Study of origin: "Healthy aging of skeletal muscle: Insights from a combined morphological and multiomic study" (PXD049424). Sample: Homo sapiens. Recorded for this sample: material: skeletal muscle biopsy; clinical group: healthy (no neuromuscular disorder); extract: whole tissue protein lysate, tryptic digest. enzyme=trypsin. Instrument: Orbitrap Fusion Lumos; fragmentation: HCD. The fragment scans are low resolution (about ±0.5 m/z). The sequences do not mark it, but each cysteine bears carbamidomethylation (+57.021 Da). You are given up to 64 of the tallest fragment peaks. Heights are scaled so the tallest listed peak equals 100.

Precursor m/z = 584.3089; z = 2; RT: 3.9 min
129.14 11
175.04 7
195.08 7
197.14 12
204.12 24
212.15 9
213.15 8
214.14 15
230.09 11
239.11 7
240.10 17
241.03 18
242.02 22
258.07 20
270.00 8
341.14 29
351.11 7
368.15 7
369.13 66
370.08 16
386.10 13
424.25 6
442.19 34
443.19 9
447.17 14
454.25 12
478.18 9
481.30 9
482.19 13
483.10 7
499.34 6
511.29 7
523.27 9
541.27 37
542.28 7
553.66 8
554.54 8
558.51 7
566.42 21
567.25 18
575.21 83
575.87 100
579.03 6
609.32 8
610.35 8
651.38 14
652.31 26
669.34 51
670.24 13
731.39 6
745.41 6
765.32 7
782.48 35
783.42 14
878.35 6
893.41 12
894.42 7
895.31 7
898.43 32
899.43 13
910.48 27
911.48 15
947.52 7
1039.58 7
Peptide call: QEQIQVTHGK
Probability correct: 99%
Other possibilities: none
Formula: C49H82N16O17 | Calculated monoisotopic mass: 1166.6044 Da | Share of listed intensity explained: 62% | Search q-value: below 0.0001 | From protein: Titin (TTN, Q8WZ42) | Protein positions: 683-692 | Species: Homo sapiens | Observed mass: 1166.603 Da | Order not shown by the fragments: G9-K10
Matched peaks:
129.14 11 y1-H2O
175.04 7 ?
195.08 7 ?
197.14 12 ?
204.12 24 y2
212.15 9 ?
213.15 8 ?
214.14 15 ?
230.09 11 a2
239.11 7 ?
240.10 17 b2-H2O
241.03 18 b2-NH3
242.02 22 ?
258.07 20 b2
270.00 8 ?
341.14 29 y3
351.11 7 ?
368.15 7 b3-H2O
369.13 66 b3-NH3
370.08 16 b3-NH3 13C
386.10 13 b3
424.25 6 y4-H2O
442.19 34 y4
443.19 9 y4 13C
447.17 14 ?
454.25 12 ?
478.18 9 ?
481.30 9 b4-H2O
482.19 13 b4-NH3
483.10 7 ?
499.34 6 b4
511.29 7 ?
523.27 9 y5-H2O
541.27 37 y5
542.28 7 y5 13C
553.66 8 ?
554.54 8 ?
558.51 7 ?
566.42 21 ?
567.25 18 ?
575.21 83 precursor-H2O++
575.87 100 ?
579.03 6 ?
609.32 8 b5-H2O
610.35 8 ?
651.38 14 ?
652.31 26 y6-NH3
669.34 51 y6
670.24 13 y6 13C
731.39 6 ?
745.41 6 ?
765.32 7 y7-NH3
782.48 35 y7
783.42 14 y7 13C
878.35 6 ?
893.41 12 y8-NH3
894.42 7 y8-NH3 13C
895.31 7 ?
898.43 32 ?
899.43 13 ?
910.48 27 y8
911.48 15 y8 13C
947.52 7 b8-NH3
1039.58 7 y9